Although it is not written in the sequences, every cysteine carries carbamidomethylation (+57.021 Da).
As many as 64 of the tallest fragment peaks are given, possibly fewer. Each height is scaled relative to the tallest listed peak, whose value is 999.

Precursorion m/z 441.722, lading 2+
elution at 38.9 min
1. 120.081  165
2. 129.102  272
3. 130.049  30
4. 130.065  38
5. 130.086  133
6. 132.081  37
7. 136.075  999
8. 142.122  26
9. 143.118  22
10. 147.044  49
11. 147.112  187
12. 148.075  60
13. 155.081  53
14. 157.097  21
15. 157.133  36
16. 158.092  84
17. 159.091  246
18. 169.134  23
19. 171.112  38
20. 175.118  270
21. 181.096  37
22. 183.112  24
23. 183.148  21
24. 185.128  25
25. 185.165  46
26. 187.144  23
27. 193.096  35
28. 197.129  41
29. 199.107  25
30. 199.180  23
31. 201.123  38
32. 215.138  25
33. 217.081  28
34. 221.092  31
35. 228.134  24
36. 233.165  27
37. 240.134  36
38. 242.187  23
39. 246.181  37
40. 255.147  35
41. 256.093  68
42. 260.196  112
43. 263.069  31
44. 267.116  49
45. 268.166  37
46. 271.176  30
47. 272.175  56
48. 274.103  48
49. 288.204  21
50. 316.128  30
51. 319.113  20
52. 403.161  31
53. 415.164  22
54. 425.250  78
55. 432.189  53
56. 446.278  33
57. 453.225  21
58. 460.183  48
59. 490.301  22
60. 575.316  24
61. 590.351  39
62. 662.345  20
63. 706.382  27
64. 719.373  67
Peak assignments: 147.112 y1+ | 260.196 y2+ | 446.278 y3+ | 575.316 y4+ | 662.345 y5+ | 719.373 y6+ | 221.092 b2+ | 129.102 y1-H2O+ | 130.086 y1-NH3+ | 242.187 y2-H2O+ | 193.096 a2+ | 217.081 internal SE | 256.093 internal GSE-H2O | 274.103 internal GSE | 316.128 internal EW | 403.161 internal SEW | 460.183 internal GSEW | 136.075 immonium Y | 159.091 immonium W
Potential peptides:
1) YGSEWIK, probability 99%
Modified residues: none; Matched intensity: 56%; Backbone bonds with an ion: 6 of 6; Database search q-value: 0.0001; Species: Proteus mirabilis; Precursor neutral mass: 881.429 Da

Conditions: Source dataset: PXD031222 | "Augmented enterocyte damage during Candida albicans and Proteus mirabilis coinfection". The study covers Candida albicans and Proteus mirabilis HI4320. Sample details: strain: HI4320; medium: KBM cell culture medium; treatment: none (unconditioned medium); time: 5 h. Protease used: trypsin. Spectra from Q Exactive HF.